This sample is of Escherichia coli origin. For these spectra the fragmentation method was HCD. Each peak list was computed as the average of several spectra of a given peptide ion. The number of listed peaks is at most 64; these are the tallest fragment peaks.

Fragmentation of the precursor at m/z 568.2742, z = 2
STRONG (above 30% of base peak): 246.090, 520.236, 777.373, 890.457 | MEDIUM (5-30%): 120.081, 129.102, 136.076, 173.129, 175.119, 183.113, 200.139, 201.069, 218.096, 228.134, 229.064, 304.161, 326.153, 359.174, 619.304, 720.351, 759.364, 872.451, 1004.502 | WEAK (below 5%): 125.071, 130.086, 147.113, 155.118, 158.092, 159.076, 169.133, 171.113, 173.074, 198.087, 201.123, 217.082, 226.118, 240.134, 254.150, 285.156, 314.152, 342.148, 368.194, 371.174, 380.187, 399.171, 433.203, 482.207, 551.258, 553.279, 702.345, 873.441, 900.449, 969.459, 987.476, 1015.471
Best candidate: MNLGTVSEER (0.99)
Elemental formula: C45H78N14O18S | Calculated mass: 1134.5339 Da | Bonds covered: 9 of 9 | Organism: Escherichia coli | Order not fixed by the main ion series: none
Peaks accounted for: 158.092 y1-17, 159.076 internal GT, 171.113 internal LG, 173.129 internal TV-28, 175.119 y1, 183.113 internal TV-18, 200.139 internal NL-28, 201.123 internal TV, 217.082 internal SE, 218.096 a2, 228.134 internal NL, 229.064 b2-17, 246.090 b2, 285.156 internal NLG, 304.161 y2, 342.148 b3-17, 359.174 b3, 380.187 y7-18^2, 399.171 b4-17, 433.203 y3, 520.236 y4, 619.304 y5, 702.345 y6-18, 720.351 y6, 759.364 y7-18, 777.373 y7, 872.451 y8-18, 873.441 y8-18 isotope, 890.457 y8, 987.476 y9-17, 1004.502 y9